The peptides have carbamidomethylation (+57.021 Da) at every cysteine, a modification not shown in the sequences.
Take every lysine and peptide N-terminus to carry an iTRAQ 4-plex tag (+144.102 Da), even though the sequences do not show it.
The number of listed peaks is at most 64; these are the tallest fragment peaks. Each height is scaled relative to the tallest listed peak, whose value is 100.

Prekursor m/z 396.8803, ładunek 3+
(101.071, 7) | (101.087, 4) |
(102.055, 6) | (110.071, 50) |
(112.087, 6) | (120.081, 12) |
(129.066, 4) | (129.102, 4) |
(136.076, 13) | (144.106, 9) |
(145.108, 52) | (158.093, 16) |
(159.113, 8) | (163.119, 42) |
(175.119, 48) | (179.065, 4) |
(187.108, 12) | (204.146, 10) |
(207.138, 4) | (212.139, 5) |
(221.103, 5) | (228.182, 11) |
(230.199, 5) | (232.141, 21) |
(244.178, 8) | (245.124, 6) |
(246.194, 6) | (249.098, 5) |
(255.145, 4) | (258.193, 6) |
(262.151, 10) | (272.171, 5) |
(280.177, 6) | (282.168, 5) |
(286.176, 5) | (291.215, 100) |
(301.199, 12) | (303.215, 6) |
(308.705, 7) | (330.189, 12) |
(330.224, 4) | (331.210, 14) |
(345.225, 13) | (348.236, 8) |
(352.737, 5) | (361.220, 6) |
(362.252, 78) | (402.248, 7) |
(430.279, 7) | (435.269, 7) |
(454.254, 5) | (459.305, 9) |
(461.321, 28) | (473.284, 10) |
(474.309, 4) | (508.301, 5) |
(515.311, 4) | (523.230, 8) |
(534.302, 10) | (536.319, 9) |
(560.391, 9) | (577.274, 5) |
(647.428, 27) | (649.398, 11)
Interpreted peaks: y1 +R (175.119); y2 +S (262.151); y4 +CT (523.230); b1 +H (282.168); b3 +TA (454.254); y1-NH3 (158.093); y2-NH3 (245.124); imm(H) (110.071); imm(R-NH3) (112.087); tag ion (145.108)
Candidate: HTAVICTSR 98%
Modified residues: only the fixed ones | Elemental formula: C46[13C]3H85N16[15N]O15S | Explained intensity: 24% | Backbone bonds with an ion: 5 of 8 | Measured neutral mass: 1187.619 Da | Stretches of unproven order: T2-A3, V4-I5, C6-T7

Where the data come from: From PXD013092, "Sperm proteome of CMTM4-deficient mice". Material from Mus musculus was analysed. Sample details: material: sperm; itraq mix: Cmtm4 knockout and wild type. Proteins were digested with trypsin. Data were collected on Q Exactive.